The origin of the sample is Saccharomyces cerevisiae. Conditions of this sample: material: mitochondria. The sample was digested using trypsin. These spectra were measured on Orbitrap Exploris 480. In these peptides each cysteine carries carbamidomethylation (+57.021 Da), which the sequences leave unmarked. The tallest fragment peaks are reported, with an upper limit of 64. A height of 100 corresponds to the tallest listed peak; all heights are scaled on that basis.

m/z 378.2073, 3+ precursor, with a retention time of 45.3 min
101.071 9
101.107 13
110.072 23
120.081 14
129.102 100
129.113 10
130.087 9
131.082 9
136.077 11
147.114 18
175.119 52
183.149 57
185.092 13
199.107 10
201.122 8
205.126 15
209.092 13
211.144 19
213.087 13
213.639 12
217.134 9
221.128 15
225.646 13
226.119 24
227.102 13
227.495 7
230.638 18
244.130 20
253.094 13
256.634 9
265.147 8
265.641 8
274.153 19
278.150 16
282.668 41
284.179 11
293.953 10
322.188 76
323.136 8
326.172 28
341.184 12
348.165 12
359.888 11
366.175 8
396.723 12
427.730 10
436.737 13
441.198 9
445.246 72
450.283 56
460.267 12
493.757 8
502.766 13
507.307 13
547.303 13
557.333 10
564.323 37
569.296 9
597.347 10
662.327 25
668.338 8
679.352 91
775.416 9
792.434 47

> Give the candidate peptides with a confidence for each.
KDPIDNKFR
Match probability: 0.99
Also possible: n/a

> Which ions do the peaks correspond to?
175.119 (y1), 322.188 (y2), 450.283 (y3), 225.646 (y3^2), 564.323 (y4), 282.668 (y4^2), 679.352 (y5), 792.434 (y6), 396.723 (y6^2), 445.246 (y7^2), 502.766 (y8^2), 244.130 (b2), 341.184 (b3), 569.296 (b5), 217.134 (y3-NH3^2), 547.303 (y4-NH3), 274.153 (y4-NH3^2), 662.327 (y5-NH3), 775.416 (y6-NH3), 436.737 (y7-NH3^2), 493.757 (y8-H2O^2), 226.119 (b2-H2O), 227.102 (b2-NH3), 101.107 (a1), 183.149 (int(PI-CO)), 185.092 (int(DP-CO)), 211.144 (int(PI)), 213.087 (int(DP)), 326.172 (int(DPI)), 441.198 (int(DPID)), 120.081 (imm F), 129.113 (imm R)